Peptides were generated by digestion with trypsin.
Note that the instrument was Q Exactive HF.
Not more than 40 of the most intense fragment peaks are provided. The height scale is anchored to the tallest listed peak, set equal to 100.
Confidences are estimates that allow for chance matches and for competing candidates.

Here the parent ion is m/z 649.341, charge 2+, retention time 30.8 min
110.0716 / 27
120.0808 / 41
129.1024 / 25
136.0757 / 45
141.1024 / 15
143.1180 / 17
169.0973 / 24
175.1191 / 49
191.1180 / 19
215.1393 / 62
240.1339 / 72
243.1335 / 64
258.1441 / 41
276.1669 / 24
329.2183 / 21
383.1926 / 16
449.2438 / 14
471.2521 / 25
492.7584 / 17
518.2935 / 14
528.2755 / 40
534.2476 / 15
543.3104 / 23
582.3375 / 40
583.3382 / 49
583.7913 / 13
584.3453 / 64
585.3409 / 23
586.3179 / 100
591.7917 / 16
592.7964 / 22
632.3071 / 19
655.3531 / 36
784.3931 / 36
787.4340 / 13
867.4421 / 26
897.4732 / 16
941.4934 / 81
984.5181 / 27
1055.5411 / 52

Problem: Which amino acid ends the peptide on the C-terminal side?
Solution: R = arginine.

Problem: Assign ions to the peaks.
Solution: y1 at 175.1191 | y2 at 276.1669 | y4 at 518.2935 | y5 at 655.3531 | y6 at 784.3931 | y7 at 897.4732 | y7 2+ at 449.2438 | y8 at 984.5181 | y8 2+ at 492.7584 | y9 at 1055.5411 | y9 2+ at 528.2755 | y10 2+ at 592.7964 | b2 at 243.1335 | y10-H2O 2+ at 583.7913 | b4-H2O at 383.1926 | a2 at 215.1393 | imm(H) at 110.0716

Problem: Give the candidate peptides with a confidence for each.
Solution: IEASLQ[Deamidated]HEITR [very high, 99%]

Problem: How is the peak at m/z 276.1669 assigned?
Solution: What appears at m/z 276.1669 is y2, namely the last 2 residues (TR), charge 1+.

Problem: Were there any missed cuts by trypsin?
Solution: Zero.

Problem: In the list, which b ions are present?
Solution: b2.

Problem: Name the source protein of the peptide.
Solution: Unconventional myosin-Va (Myo5a, Q99104), residues 1370 to 1380.